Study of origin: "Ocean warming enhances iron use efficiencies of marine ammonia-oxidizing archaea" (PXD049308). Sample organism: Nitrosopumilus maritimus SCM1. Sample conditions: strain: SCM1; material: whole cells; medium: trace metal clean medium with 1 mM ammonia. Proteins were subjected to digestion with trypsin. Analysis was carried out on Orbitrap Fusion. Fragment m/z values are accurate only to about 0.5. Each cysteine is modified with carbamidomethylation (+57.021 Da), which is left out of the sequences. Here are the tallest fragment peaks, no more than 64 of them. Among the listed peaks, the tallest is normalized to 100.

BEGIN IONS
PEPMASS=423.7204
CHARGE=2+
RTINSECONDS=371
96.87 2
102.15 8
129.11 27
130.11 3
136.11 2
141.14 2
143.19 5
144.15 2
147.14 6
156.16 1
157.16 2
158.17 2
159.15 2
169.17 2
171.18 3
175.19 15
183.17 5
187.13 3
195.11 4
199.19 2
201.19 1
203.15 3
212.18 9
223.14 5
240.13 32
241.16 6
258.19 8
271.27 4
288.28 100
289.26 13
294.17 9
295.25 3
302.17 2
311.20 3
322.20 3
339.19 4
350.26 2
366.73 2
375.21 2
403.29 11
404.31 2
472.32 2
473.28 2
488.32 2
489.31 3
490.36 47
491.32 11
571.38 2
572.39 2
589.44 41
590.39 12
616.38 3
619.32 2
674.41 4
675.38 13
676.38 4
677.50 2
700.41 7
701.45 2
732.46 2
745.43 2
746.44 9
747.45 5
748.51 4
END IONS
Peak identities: 175.19 y1, 288.28 y2, 403.29 y3, 490.36 y4, 589.44 y5, 258.19 b2, 158.17 y1-NH3, 271.27 y2-NH3, 473.28 y4-NH3, 700.41 y6-NH3, 240.13 b2-H2O, 339.19 b3-H2O, 102.15 a1, 404.31 y3 M+1, 491.32 y4 M+1, 590.39 y5 M+1, 701.45 y6-NH3 M+1
Proposed sequence: EQVSDIR
Estimated confidence: 99%
Modifications: none
Chemical formula: C34H59N11O14
Explained intensity: 61%
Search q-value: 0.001
Taxon: Nitrosopumilus maritimus
Residues the ladder does not order: E1-Q2